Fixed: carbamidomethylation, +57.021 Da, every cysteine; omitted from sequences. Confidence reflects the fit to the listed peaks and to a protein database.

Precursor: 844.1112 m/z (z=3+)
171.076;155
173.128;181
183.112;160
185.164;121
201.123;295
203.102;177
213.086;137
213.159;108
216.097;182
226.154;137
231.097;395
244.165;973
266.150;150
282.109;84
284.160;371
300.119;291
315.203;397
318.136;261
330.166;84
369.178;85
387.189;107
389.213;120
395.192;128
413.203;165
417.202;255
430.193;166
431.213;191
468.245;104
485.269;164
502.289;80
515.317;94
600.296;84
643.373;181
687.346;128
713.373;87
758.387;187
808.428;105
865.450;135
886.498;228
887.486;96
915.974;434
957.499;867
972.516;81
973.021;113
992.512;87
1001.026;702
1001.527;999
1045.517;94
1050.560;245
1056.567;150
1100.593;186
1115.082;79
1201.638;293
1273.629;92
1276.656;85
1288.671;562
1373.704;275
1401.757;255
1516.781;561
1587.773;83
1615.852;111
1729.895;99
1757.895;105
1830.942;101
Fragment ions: 244.165 (y2 +PK) | 315.203 (y3 +A) | 515.317 (y5 +SI) | 643.373 (y6 +Q) | 886.498 (y8 +KD) | 1001.527 (y9 +D) | 1100.593 (y10 +V) | 1201.638 (y11 +T) | 1288.671 (y12 +S) | 1401.757 (y13 +L) | 1516.781 (y14 +D) | 1615.852 (y15 +V) | 808.428 (y15++) | 1729.895 (y16 +N) | 865.450 (y16++) | 1830.942 (y17 +T) | 915.974 (y17++) | 972.516 (y18++ +I) | 1001.026 (y19++ +G) | 1050.560 (y20++ +V) | 1115.082 (y21++ +E) | 201.123 (b2 +IS) | 431.213 (b4 +TE) | 226.154 (y2-H2O) | 992.512 (y19-NH3++) | 183.112 (b2-H2O) | 284.160 (b3-H2O) | 413.203 (b4-H2O) | 173.128 (a2) | 203.102 (int TE-CO) | 213.086 (int TE-H2O) | 216.097 (int TN) | 231.097 (int TE) | 330.166 (int TEV) | 387.189 (int TEVG) | 430.193 (int TNVD) | 973.021 (y18++ isotope)
Candidate: ISTEVGITNVDLSTVDKDQSIAPK 99%
Elemental formula: C108H184N28O41
Precursor error: -2.2 ppm
Intensity explained: 69%
Bond coverage: 19 of 23
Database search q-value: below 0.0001
Taxon: Homo sapiens
Neutral mass: 2529.312 Da
Order taken from the database: I1-S2, K17-D18, S20-I21, P23-K24
Probable co-eluting peptide: LVTPGYVPTEQDVLR/2 at m/z 843.95, with 213.159 (b2) | 957.499 (y8) | 1056.567 (y9) | 1276.656 (y11) | 1373.704 (y12)

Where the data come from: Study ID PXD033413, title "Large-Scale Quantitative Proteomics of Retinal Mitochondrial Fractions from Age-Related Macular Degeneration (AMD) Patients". Species of origin: Homo sapiens. Recorded for this sample: material: retinal pigment epithelium, organelle-enriched fraction; clinical group: early AMD (Minnesota Grading System stage 2). enzyme=trypsin. Recorded on Orbitrap Fusion Lumos.